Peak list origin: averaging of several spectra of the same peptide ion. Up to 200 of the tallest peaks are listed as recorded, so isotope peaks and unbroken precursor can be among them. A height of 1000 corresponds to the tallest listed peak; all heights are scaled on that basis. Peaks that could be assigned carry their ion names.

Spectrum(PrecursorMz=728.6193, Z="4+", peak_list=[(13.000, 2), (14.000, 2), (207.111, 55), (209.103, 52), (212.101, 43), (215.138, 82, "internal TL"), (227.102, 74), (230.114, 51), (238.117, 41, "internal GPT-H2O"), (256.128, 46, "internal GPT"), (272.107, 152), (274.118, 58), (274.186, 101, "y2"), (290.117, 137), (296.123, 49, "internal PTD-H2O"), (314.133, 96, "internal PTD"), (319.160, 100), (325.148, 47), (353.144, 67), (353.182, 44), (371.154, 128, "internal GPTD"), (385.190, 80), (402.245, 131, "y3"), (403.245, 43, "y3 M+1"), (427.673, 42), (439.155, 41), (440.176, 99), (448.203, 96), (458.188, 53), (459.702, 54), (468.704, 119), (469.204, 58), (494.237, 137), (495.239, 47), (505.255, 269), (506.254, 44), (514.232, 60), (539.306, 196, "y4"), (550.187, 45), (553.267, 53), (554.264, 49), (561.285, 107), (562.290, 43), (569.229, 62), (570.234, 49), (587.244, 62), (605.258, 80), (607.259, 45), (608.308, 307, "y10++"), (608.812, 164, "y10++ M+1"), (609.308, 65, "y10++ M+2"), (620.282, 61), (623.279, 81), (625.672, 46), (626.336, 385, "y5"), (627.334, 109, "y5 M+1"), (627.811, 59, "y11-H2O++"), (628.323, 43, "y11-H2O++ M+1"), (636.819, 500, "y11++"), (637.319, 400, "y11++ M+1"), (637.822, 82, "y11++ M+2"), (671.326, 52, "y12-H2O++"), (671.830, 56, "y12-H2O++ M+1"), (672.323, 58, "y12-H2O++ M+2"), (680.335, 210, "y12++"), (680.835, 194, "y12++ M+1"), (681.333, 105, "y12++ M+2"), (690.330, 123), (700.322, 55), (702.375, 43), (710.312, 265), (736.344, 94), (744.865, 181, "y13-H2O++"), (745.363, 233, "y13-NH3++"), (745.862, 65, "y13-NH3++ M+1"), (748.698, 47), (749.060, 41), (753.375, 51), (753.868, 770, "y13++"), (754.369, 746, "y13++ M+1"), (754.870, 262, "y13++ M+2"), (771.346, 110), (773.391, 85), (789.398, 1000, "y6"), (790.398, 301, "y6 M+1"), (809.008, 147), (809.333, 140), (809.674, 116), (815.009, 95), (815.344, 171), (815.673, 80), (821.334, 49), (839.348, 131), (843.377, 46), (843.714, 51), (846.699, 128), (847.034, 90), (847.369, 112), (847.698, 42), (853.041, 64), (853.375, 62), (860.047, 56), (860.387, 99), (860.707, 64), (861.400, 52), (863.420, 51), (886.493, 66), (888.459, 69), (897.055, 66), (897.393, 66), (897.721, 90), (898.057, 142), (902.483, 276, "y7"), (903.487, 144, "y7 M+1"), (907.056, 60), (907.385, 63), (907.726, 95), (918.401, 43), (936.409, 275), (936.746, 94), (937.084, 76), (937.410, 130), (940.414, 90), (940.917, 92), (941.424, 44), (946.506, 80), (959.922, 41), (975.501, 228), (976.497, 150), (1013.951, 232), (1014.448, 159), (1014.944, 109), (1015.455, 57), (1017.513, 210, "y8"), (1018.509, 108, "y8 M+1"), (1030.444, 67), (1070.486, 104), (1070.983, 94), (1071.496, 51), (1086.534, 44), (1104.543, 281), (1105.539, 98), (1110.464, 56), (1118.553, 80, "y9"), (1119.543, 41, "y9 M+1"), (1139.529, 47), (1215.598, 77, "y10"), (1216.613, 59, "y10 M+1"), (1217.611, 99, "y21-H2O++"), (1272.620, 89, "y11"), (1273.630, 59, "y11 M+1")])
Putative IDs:
#1 M(ox)AVAANKRSVM(ox)TLFSGPTDIYSHQVR | 98%
Intensity explained: 48%
Backbone bonds with an ion: 12 of 25
Protein match: Stringent starvation protein A (sspA, P0ACA3)
Residues: 1-26
Order not fixed by the main ion series: M1-L13, V25-R26

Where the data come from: Species of origin: Escherichia coli. The technique used to fragment the peptides was HCD.